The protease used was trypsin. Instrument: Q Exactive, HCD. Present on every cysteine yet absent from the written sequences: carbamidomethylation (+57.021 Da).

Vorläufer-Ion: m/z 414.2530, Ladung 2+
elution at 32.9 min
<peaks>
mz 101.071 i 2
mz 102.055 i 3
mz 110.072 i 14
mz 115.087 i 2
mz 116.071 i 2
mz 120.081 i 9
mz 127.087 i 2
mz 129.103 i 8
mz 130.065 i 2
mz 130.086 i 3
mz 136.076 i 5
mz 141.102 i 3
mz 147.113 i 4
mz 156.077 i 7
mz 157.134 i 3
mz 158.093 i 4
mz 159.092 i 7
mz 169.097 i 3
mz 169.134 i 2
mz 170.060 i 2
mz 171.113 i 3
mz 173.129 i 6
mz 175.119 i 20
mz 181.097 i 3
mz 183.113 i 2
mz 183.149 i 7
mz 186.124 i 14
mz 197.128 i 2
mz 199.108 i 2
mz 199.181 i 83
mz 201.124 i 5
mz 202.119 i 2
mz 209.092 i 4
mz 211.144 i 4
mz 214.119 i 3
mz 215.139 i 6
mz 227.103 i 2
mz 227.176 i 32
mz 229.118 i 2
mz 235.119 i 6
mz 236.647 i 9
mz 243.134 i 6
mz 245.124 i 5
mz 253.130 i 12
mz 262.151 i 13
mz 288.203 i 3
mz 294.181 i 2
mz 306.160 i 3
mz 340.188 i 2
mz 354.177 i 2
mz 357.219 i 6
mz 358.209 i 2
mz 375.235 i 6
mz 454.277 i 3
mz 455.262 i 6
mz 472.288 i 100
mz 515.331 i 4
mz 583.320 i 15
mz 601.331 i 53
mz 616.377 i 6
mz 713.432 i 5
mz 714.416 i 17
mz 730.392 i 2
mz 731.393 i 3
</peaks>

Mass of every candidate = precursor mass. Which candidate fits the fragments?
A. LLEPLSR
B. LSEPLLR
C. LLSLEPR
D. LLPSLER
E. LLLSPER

Option: A; peptide: LLEPLSR. Matching b and y ions: 8 for A, 4 for B, 4 for C, 4 for D and 4 for E.

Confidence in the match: almost certain, 98%
Fragment assignments:
Imm-E	102.055
y1-NH3	158.093
internal LS-CO	173.129
y1	175.119
internal LS-H2O	183.113
internal PL-CO	183.149
internal EP-CO	199.108
a2	199.181
internal LS	201.124
internal EP-H2O	209.092
internal PL	211.144
internal LE-CO	215.139
internal EP	227.103
b2	227.176
y4^2	236.647
internal LE	243.134
y2-NH3	245.124
y2	262.151
internal LEP	340.188
y3-NH3	358.209
y3	375.235
y4-H2O	454.277
y4-NH3	455.262
y4	472.288
y5-H2O	583.320
y5	601.331
y6	714.416